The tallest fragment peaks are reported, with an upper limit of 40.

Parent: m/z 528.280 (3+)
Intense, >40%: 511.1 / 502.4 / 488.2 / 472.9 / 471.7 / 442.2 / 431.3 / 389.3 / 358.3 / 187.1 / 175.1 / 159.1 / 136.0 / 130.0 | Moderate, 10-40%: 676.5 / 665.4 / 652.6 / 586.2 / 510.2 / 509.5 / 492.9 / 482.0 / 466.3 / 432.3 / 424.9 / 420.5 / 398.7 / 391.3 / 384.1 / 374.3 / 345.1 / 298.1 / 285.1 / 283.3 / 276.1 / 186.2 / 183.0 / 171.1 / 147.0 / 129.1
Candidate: unidentified
Observed mass: 1581.818 Da

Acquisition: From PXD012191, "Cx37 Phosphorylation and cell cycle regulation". The sample material stems from Mus musculus. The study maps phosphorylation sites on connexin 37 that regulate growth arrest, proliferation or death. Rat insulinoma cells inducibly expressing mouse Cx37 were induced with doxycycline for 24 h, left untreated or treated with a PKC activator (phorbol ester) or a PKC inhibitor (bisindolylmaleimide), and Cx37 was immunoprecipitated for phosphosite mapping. The sample: strain: iRin37-WT (rat insulinoma cell line); material: cells, immunoprecipitated Cx37 gel band; genotype: doxycycline-inducible wild type Cx37; time: 24 h doxycycline induction; extract: Cx37 immunoprecipitation, in-gel trypsin digest. Acquired on Orbitrap Fusion Lumos. Fragment tolerance: 0.5 m/z.